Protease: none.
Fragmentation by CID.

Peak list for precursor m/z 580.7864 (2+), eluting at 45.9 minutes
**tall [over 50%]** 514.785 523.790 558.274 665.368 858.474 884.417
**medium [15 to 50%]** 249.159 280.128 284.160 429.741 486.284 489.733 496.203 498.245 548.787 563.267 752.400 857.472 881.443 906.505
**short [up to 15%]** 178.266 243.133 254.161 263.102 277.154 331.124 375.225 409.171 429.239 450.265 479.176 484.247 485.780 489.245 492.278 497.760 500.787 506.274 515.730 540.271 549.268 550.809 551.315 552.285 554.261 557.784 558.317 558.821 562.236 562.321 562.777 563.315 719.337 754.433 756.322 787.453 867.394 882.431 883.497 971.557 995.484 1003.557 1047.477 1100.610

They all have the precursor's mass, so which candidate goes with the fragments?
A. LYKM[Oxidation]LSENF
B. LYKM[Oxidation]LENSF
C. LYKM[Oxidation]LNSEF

Candidate A: LYKM[Oxidation]LSENF. The matched b and y ions number 13 for A, 9 for B and 9 for C.

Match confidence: 99%
Assignments: 249.159: a2, 263.102: y2-NH3, 277.154: b2, 280.128: y2, 331.124: internal-SEN, 409.171: y3, 479.176: y4-NH3, 489.245: b8-H2O++, 489.733: b8-NH3++, 496.203: y4, 498.245: b8++, 515.730: y8-NH3++, 548.787: parent-CH4SO++, 552.285: b4, 665.368: b5, 752.400: b6, 756.322: y6, 867.394: y7-NH3, 881.443: b7, 884.417: y7, 995.484: b8, 1047.477: y8